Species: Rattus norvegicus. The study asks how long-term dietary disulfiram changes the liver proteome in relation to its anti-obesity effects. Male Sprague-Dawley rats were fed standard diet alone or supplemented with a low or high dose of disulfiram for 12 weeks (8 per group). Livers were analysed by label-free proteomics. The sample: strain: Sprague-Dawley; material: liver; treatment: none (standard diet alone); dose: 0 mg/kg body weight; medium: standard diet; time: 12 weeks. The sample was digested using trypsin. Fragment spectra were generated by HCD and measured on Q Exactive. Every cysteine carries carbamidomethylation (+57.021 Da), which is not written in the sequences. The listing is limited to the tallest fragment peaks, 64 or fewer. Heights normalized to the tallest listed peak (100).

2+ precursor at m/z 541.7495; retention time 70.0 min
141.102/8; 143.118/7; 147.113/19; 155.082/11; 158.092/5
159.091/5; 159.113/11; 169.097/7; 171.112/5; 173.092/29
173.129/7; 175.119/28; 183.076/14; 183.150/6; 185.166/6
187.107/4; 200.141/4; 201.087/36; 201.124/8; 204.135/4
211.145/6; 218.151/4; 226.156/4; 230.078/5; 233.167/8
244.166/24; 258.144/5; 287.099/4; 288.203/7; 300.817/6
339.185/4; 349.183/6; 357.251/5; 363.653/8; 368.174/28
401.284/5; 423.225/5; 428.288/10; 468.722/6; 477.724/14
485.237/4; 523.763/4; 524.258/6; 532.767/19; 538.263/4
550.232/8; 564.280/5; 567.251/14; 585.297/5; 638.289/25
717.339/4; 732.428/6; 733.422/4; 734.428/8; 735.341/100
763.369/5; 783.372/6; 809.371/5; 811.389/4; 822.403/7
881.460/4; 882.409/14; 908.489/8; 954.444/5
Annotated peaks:
175.12	y1 +R
349.18	y3 +SS
567.25	y4 +W(diox)
638.29	y5 +A
735.34	y6 +P
368.17	y6^2
882.41	y7 +F
201.09	b2 +EA
158.09	y1-NH3
183.08	b2-H2O
173.09	a2
141.10	internal PA-CO
169.10	internal PA
159.09	immonium W
Rank 1: EAFPAW(diox)SSR
Conf.: fairly confident, 90%
Modifications: dioxidation on W6 | Theoretical neutral mass: 1081.4829 Da | Precursor error: +1.5 ppm | Observed mass: 1081.484 Da